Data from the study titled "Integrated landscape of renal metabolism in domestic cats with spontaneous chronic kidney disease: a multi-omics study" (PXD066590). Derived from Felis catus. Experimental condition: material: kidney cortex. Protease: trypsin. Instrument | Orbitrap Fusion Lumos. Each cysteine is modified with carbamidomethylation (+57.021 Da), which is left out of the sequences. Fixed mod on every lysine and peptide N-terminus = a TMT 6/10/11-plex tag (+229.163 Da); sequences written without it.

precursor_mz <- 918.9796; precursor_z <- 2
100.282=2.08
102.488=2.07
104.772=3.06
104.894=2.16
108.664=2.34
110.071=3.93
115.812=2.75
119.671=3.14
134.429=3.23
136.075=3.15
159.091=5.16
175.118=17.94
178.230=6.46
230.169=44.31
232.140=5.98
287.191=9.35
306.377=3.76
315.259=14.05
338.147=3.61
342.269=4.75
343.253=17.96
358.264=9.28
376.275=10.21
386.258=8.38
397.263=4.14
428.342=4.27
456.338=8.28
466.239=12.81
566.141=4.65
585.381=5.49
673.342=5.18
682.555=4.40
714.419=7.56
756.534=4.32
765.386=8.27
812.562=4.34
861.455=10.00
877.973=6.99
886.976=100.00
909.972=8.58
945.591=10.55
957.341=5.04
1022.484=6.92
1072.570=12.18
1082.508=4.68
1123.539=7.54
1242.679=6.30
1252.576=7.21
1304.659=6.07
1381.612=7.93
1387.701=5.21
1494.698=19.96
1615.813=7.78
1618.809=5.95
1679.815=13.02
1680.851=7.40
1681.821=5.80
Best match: ILEETQEAVEYQR (0.99)
Molecular formula: C77[13C]4H130N19[15N]O28
Theoretical neutral mass: 1835.9468 Da
Error: -1.2 ppm
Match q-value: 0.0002
Source protein: Charged multivesicular body protein 6 (CHMP6, A0ABI7ZRT6)
Residues whose order the peaks leave open: Q6-E7, A8-V9, Y11-Q12
Peak labels: {"136.075": "Imm-Y", "175.118": "y1+", "230.169": "whole tag", "315.259": "a1+", "343.253": "b1+", "428.342": "a2+", "456.338": "b2+", "466.239": "y3+", "585.381": "b3+", "714.419": "b4+", "765.386": "y6+", "909.972": "precursor-H2O++", "1022.484": "y8+", "1072.570": "b7+", "1123.539": "y9+", "1242.679": "b9+", "1252.576": "y10+", "1381.612": "y11+", "1494.698": "y12+"}